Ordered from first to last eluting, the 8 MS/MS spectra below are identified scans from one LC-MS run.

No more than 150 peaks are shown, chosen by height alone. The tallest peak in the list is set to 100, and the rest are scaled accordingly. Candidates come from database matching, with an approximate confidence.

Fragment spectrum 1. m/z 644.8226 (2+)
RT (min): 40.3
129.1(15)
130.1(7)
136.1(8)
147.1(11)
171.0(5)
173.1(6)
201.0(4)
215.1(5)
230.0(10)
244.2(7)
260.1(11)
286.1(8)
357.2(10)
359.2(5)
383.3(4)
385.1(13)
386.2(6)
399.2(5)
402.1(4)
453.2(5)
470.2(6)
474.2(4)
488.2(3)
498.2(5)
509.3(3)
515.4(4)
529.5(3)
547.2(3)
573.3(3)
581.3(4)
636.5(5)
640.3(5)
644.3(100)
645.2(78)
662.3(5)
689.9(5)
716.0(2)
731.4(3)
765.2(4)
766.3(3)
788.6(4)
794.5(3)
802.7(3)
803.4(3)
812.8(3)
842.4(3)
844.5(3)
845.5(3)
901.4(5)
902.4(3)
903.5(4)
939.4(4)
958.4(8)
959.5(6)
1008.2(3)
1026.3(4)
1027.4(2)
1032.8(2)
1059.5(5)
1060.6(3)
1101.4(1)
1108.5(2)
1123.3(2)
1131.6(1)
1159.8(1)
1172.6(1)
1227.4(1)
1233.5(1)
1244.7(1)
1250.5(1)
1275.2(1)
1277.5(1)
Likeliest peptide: DNTGGGEGIEVLK
Confidence: high
Fragment matches: 129.1 [y1-H2O], 147.1 [y1], 260.1 [y2], 230.0 [b2], 958.4 [y10], 959.5 [y10 isotope], 901.4 [y9], 1059.5 [y11], 359.2 [y3], 844.5 [y8], 488.2 [y4], 1060.6 [y11 isotope]

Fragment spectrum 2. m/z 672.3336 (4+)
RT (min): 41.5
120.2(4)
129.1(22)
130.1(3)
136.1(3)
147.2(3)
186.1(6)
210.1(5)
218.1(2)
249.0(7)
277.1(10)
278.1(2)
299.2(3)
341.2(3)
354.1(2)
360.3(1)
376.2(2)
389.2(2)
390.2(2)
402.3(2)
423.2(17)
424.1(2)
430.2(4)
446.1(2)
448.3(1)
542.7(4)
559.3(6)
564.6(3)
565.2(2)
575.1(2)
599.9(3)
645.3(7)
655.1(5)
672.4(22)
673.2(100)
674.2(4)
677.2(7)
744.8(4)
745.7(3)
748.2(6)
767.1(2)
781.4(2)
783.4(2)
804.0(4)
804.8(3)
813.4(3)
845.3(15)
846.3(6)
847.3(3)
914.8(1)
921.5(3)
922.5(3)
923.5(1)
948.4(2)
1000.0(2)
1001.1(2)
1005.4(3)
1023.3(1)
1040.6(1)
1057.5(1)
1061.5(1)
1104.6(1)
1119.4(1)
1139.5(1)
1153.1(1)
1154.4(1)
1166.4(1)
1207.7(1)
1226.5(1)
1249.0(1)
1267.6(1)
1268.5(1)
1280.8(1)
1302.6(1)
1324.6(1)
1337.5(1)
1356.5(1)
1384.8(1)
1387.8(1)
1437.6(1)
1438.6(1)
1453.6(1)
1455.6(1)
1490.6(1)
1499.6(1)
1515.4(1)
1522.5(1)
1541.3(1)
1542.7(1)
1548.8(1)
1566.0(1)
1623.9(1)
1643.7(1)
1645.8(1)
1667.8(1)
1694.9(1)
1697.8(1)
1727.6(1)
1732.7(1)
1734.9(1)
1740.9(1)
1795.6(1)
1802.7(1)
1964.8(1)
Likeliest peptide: FELGKLMELHGEGGGTGKPAGDETGAK
Confidence: high
Fragment matches: 129.1 [y1-H2O], 423.2 [y9^2], 845.3 [y9], 277.1 [b2], 677.2 [y7], 249.0 [a2], 846.3 [y9 isotope], 748.2 [y8], 542.7 [y18^3], 744.8 [y17^2], 813.4 [y18^2], 147.2 [y1], 599.9 [b10^2], 1005.4 [b20^2], 921.5 [b18^2], 376.2 [y4], 575.1 [b5], 390.2 [b3], 218.1 [y2], 948.4 [b8], 1000.0 [y21^2], 1061.5 [b9], 1302.6 [y15]

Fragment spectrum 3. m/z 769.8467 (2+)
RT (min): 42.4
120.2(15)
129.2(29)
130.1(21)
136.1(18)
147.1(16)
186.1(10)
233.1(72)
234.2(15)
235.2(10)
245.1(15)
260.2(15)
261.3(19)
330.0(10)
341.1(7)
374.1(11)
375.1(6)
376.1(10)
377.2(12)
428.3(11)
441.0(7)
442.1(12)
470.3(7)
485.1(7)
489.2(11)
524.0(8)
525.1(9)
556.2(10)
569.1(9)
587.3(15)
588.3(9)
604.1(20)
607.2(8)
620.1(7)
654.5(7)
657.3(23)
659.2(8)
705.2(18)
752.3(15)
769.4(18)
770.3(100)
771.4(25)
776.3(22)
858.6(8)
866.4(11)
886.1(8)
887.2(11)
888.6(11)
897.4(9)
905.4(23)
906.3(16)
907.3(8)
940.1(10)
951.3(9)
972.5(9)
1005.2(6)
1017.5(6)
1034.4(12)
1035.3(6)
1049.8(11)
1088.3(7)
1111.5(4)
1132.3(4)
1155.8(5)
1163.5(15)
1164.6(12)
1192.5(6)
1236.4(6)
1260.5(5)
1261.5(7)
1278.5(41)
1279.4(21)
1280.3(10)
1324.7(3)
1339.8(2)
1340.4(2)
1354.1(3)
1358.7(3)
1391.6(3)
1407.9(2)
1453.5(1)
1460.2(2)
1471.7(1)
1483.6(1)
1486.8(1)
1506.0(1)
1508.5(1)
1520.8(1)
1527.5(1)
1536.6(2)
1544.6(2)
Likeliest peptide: FLDEEEATDNDLK
Confidence: high
Fragment matches: 233.1 [a2], 1278.5 [y11], 129.2 [y1-H2O], 905.4 [y8], 776.3 [y7], 261.3 [b2], 705.2 [y6], 906.3 [y8 isotope], 147.1 [y1], 260.2 [y2], 1163.5 [y10], 587.3 [y5-NH3], 1164.6 [y10 isotope], 1034.4 [y9], 489.2 [y4], 376.1 [b3], 1035.3 [y9 isotope], 1260.5 [y11-H2O], 1391.6 [y12]

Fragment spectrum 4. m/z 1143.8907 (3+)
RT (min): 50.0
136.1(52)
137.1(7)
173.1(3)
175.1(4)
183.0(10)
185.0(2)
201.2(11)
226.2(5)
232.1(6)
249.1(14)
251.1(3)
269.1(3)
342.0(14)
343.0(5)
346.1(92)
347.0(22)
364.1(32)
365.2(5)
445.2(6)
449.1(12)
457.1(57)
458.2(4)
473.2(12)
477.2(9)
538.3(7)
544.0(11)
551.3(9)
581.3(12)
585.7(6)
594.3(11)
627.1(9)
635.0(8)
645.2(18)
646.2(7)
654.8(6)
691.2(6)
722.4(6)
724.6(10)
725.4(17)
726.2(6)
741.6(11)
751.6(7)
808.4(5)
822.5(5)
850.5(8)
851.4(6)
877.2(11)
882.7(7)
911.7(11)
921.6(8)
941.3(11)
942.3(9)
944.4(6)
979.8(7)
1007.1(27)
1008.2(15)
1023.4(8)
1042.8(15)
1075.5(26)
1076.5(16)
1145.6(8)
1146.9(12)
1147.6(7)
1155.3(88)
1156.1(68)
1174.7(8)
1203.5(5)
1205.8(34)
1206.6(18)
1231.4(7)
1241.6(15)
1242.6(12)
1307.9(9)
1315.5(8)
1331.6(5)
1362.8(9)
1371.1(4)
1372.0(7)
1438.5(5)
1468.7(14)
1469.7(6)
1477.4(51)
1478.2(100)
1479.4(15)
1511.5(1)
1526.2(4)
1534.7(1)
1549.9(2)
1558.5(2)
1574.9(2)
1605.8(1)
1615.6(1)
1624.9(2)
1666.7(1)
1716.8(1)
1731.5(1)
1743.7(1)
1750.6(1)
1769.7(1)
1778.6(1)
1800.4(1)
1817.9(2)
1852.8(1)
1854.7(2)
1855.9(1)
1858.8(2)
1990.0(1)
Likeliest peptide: VTYIPDEMATPQAPSQQLQQQPQQQHPQGR
Confidence: high
Fragment matches: 1478.2 [b26-H2O^2], 346.1 [b3-H2O], 1155.3 [y20^2], 457.1 [y4], 136.1 [imm Y], 1477.4 [y26^2], 1205.8 [y21^2], 364.1 [b3], 1007.1 [y17^2], 1075.5 [y9], 1076.5 [y9 isotope], 1042.8 [y18^2], 342.0 [y3-H2O], 449.1 [a4], 201.2 [b2], 594.3 [y5], 183.0 [b2-H2O], 477.2 [b4], 850.5 [y7], 538.3 [y9^2], 722.4 [y6], 232.1 [y2], 1331.6 [y11], 365.2 [b3 isotope], 1203.5 [y10], 458.2 [y4 isotope], 175.1 [y1], 1371.1 [y24^2], 173.1 [a2]

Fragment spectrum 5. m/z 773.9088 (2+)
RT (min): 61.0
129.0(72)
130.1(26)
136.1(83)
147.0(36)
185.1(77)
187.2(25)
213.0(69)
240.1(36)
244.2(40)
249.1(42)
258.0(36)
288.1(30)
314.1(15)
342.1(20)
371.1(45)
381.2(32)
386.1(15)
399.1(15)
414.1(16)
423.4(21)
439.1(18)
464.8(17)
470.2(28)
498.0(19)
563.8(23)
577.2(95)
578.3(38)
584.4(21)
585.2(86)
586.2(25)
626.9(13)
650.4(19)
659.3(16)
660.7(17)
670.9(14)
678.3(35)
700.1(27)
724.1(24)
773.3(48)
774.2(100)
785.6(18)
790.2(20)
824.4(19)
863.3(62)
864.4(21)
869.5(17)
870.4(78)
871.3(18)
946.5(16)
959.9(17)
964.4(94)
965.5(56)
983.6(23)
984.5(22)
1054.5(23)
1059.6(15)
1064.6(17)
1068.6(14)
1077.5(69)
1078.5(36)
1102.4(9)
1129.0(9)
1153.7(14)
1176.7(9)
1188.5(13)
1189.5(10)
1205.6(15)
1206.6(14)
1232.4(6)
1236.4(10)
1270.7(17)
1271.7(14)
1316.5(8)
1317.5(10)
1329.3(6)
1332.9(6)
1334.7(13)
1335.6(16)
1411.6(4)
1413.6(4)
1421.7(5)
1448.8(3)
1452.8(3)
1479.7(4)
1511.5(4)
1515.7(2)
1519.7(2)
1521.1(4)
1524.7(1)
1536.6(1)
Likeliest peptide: LYSEALGIDPNNIK
Confidence: high
Fragment matches: 585.2 [y5], 136.1 [imm Y], 870.4 [y8], 129.0 [y1-H2O], 249.1 [a2], 147.0 [y1], 470.2 [y4-H2O], 700.1 [y6], 586.2 [y5 isotope], 983.6 [y9], 1054.5 [y10], 871.3 [y8 isotope], 1270.7 [y12], 659.3 [b6-H2O], 1059.6 [b10], 1271.7 [y12 isotope]

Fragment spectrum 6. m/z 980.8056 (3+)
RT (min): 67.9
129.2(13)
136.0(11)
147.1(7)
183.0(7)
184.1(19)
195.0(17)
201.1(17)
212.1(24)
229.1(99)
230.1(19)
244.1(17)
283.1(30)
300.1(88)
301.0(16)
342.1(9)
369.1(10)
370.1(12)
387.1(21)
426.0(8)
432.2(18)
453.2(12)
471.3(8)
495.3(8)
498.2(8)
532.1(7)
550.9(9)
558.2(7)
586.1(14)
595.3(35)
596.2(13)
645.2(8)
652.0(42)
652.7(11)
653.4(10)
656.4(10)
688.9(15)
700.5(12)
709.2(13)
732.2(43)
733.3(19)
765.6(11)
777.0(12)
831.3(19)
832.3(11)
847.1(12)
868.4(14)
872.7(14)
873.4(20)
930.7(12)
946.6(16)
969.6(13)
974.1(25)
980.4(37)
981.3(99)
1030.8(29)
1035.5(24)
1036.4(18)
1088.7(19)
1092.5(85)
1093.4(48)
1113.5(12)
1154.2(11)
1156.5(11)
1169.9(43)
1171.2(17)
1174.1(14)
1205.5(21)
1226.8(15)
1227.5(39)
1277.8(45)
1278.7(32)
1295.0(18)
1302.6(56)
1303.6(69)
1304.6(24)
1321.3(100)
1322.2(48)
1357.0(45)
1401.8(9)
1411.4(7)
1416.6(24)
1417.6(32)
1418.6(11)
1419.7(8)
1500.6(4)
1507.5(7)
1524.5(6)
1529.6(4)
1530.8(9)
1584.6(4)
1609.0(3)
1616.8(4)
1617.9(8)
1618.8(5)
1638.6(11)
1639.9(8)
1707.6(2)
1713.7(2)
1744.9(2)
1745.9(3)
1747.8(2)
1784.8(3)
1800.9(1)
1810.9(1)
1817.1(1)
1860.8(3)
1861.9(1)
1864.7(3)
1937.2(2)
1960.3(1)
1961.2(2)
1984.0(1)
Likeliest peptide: NNASTDYDLSDKSINPLGGFVHYGEVK
Confidence: high
Fragment matches: 1321.3 [y24^2], 229.1 [b2], 300.1 [b3], 1092.5 [y10], 1302.6 [y12], 1093.4 [y10 isotope], 1357.0 [y25^2], 1277.8 [y23^2], 732.2 [y6], 1169.9 [y21^2], 652.0 [y12^2], 1227.5 [y22^2], 595.3 [y5], 283.1 [b3-NH3], 1030.8 [y19^2], 974.1 [y18^2], 212.1 [b2-NH3], 1416.6 [y13], 1035.5 [y9], 387.1 [b4], 1205.5 [y11], 873.4 [y16^2], 733.3 [y6 isotope], 831.3 [y7], 1036.4 [y9 isotope], 432.2 [y4], 201.1 [a2], 586.1 [b6-NH3], 868.4 [b16^2], 709.2 [y13^2], 596.2 [y5 isotope], 930.7 [y17^2], 370.1 [b4-NH3], 1638.6 [b15], 136.0 [imm Y], 765.6 [y14^2], 832.3 [y7 isotope], 369.1 [b4-H2O], 1411.4 [b13], 147.1 [y1], 1524.5 [b14], 1529.6 [y14], 1616.8 [y15], 1744.9 [y16]

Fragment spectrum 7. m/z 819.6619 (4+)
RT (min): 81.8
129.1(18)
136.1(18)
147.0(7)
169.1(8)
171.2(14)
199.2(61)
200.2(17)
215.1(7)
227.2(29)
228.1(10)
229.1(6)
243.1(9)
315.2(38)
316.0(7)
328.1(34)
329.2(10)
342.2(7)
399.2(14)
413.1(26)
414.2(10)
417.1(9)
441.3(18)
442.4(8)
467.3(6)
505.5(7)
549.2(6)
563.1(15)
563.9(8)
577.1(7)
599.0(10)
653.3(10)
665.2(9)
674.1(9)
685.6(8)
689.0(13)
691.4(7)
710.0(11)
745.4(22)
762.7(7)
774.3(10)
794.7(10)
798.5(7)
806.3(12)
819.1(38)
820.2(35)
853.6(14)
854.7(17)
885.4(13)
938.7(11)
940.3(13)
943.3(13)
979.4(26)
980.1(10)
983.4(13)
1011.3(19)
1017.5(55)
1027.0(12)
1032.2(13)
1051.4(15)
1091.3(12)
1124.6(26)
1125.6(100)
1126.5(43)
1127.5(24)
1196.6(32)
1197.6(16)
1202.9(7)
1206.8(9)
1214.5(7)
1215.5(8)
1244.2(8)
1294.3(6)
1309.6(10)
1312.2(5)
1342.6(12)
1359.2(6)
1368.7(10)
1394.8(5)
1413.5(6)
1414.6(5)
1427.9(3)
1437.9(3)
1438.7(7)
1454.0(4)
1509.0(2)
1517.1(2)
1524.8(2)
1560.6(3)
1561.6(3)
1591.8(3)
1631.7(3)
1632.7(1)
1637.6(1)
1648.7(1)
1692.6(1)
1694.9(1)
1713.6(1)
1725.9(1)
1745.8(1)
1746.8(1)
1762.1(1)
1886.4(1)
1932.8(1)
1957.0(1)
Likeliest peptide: LLLNNDNLLREGAAHAFAQYNMDQFTPAK
Confidence: high
Fragment matches: 199.2 [a2], 1017.5 [y27^3], 315.2 [y3], 227.2 [b2], 745.4 [b14-H2O^2], 129.1 [y1-H2O], 136.1 [imm Y], 563.1 [y5], 1051.4 [y9], 399.2 [y4-NH3 or b7^2], 806.3 [y7], 1342.6 [y11], 665.2 [b6-H2O], 342.2 [b6^2], 1214.5 [y10], 691.4 [y6], 147.0 [y1], 549.2 [b15^3], 1413.5 [y12], 1414.6 [y12 isotope], 1560.6 [y13], 1631.7 [y14], 1561.6 [y13 isotope], 1632.7 [y14 isotope]

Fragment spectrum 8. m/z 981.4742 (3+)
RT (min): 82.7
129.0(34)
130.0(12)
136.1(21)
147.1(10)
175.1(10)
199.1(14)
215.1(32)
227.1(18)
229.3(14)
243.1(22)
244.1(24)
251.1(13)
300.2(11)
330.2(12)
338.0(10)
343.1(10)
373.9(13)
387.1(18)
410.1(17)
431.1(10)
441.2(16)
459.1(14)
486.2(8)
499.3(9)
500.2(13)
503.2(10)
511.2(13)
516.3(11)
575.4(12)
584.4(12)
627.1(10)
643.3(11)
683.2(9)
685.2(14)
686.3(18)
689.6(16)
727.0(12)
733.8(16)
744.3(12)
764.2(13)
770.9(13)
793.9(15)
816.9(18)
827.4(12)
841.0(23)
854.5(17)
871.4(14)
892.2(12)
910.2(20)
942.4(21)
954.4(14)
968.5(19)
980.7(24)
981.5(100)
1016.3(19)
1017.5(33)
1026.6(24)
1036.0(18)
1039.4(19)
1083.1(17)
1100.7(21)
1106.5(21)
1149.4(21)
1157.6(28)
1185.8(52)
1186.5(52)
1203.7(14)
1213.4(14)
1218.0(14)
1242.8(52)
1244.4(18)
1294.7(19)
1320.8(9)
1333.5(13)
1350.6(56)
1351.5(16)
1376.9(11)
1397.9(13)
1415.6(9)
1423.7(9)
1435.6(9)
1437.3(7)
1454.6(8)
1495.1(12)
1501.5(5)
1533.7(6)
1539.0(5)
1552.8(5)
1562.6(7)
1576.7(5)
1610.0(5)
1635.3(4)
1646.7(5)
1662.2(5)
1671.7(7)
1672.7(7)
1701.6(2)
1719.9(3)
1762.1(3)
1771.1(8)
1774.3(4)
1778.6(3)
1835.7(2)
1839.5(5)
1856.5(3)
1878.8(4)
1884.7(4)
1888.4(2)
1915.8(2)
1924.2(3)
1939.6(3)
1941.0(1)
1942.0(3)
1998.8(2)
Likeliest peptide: LESELGNMQGLVEDFKNKYEDEINK
Confidence: high
Fragment matches: 1350.6 [y23^2], 1242.8 [y21^2], 1186.5 [y20^2], 129.0 [y1-H2O], 1017.5 [b18^2], 215.1 [a2], 1157.6 [y19^2], 243.1 [b2], 136.1 [imm Y], 1100.7 [y18^2], 942.4 [y15^2], 910.2 [y7], 441.2 [b4-H2O], 459.1 [b4], 330.2 [b3], 827.4 [y13-H2O^2], 503.2 [y4], 147.1 [y1], 1415.6 [y24^2], 486.2 [y4-NH3], 1771.1 [y14], 1671.7 [y13], 1672.7 [y13 isotope], 1941.0 [y16]

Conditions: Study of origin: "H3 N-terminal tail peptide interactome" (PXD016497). The sample is from Xenopus laevis. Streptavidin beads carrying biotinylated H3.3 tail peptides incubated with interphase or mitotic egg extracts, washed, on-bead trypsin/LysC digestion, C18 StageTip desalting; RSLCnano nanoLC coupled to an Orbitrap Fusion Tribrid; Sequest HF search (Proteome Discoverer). The sample: material: egg extract; extract: biotinylated H3.3 N-terminal tail peptide pull-down, streptavidin beads. Enzyme used for proteolysis: trypsin. Ion dissociation was performed by HCD. Fragment m/z values are accurate only to about 0.5.